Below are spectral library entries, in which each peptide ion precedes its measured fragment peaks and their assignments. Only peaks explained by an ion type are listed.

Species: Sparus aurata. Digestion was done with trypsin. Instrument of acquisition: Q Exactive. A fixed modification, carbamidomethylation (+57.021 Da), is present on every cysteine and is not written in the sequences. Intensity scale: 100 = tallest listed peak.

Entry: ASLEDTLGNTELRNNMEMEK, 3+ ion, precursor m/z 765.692
159.0761 22 b(2)
173.1280 48 internal SL-CO
183.1120 9 internal SL-H2O
187.1433 16 internal TL-CO
197.1278 28 internal TL-H2O
201.1229 34 internal SL
215.1384 52 internal TL
217.0811 15 internal DT
225.1225 13 internal LE-H2O
243.1333 38 internal LE
244.1647 14 a(3)
245.0759 13 internal ED
254.1492 67 b(3)-H2O
258.1442 28 y(2)-H2O
261.0888 10 internal ME
272.1595 12 b(3)
276.1545 27 y(2)
328.1133 11 internal EDT-H2O
346.1237 10 internal EDT
358.1592 16 internal LED
407.1948 29 y(3)
536.2375 9 y(4)
754.8450 10 y(12)++
774.8450 13 y(13)-NH3++
783.3537 100 y(13)++
839.8947 49 y(14)++
890.4194 72 y(15)++
938.9300 14 y(16)-H2O++
939.4243 22 y(16)-NH3++
947.9326 85 y(16)++
1003.4492 29 y(17)-H2O++
1012.4533 90 y(17)++
1068.9939 13 y(18)++
1565.6971 17 y(13)
Estimated probability: 99%

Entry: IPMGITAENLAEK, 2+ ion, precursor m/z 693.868
102.0540 7 immonium E
104.0519 18 immonium M
129.1014 39 y(1)-H2O
130.0854 14 y(1)-NH3
147.1117 30 y(1)
171.1116 5 internal GI
183.1479 41 a(2)
187.1428 9 internal IT-CO
189.0677 5 internal MG
197.1269 6 internal IT-H2O
200.1377 5 internal NL-CO
201.1041 68 internal PM-CO
211.1425 47 b(2)
215.1374 10 internal IT
228.1326 5 internal NL
229.0988 40 internal PM
258.1430 17 y(2)-H2O
276.1533 16 y(2)
286.1198 53 internal PMG
286.1735 5 internal ITA
299.1693 8 internal NLA
324.1715 6 b(3)-H2O
342.1820 5 b(3)
347.1898 21 y(3)
371.2083 42 a(4)
399.2030 46 b(4)
428.2104 5 internal AENL
460.2719 10 y(4)
484.2918 16 a(5)
500.2506 7 internal PMGIT
512.2878 6 b(5)
574.3152 20 y(5)
628.3207 5 y(12)-H2O++
637.3214 100 y(12)++
703.3562 18 y(6)
774.3934 31 y(7)
875.4401 97 y(8)
927.4548 12 b(9)
988.5239 16 y(9)
1045.5442 98 y(10)
1176.5842 60 y(11)
1273.6354 13 y(12)
Estimated probability: 99%

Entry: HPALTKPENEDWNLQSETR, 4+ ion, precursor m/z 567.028
158.0914 8 y(1)-NH3
159.0907 54 immonium W
169.0960 9 internal PA
175.1179 33 y(1)
197.1270 9 internal LT-H2O
199.1064 8 internal PE-CO
200.1382 9 internal NL-CO
215.1378 11 internal LT
227.1008 8 internal PE
228.1328 14 internal NL
235.1173 46 b(2)
259.1384 10 y(2)-NH3
276.1651 45 y(2)
288.1445 12 b(3)-H2O
301.6462 7 y(5)-H2O++
405.2063 12 y(3)
492.2382 100 y(4)
559.2826 7 b(10)++
585.2120 9 internal PENED
602.2865 17 y(5)-H2O
603.2675 27 y(5)-NH3
607.7894 21 b(11)-H2O++
616.7950 26 b(11)++
620.2956 67 y(5)
709.8326 7 b(12)++
733.3789 21 y(6)
757.8474 10 b(13)-H2O++
758.3487 11 b(13)-NH3++
766.8542 9 b(13)++
767.3549 10 b(13)++ 13C
Estimated probability: 99%